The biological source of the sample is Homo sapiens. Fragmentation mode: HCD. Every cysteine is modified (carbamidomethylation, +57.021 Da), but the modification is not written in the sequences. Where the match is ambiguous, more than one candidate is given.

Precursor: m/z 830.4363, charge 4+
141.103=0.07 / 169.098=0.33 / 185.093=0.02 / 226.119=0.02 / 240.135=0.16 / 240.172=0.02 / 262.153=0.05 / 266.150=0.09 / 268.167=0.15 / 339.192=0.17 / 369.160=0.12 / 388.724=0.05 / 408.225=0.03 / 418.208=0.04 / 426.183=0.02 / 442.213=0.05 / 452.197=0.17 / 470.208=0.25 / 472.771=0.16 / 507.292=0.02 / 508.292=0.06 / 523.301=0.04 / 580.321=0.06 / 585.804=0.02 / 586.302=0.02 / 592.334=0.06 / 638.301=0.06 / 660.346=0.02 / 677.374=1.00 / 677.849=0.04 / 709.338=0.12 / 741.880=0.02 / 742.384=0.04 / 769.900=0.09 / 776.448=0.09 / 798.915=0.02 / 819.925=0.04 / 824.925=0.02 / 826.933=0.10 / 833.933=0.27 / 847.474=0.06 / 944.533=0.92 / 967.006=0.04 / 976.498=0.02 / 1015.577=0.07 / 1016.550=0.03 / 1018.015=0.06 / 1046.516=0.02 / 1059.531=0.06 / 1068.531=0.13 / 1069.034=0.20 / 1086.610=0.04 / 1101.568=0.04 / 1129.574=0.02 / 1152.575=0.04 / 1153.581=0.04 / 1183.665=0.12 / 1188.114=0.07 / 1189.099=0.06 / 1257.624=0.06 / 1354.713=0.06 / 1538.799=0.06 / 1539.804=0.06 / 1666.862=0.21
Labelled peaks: y5 (523.301); y5++ (262.153); y6 +G (580.321); y7 +P (677.374); y7++ (339.192); y8 +V (776.448); y8++ (388.724); y9 +A (847.474); y10 +P (944.533); y10++ (472.771); y11 +A (1015.577); y11++ (508.292); y12 +A (1086.610); y13 +P (1183.665); y13++ (592.334); b2 +AP (169.098); b16 (1538.799); b16++ (769.900); b21++ (1018.015); b22++ +T (1068.531); b24++ +PA (1152.575); b25++ +A (1188.114); y7-NH3 (660.346); b22-H2O++ (1059.531); a2 (141.103); int. PS (185.093); int. PQ (226.119); int. PAA (240.135); int. APP (266.150); int. LGP (268.167); int. PAAPA (408.225); int. PPAC (426.183); int. PQLAP (507.292); b22++ isotope (1069.034); b16 isotope (1539.804)
Best match: APSPGVLGPHASEPQLAPPACTPAAPAVPGPPGPR
Conf.: strong
Elemental formula: C148H232N42O43S
Precursor error: +5.5 ppm
Matched intensity: 70%
Bond coverage: 12 of 34
Protein match: Serine/threonine-protein kinase PAK 4 (PAK4, O96013)
Neutral mass: 3317.716 Da
Order not fixed by the main ion series: A1-P2, S3-L16, A17-C21, P31-R35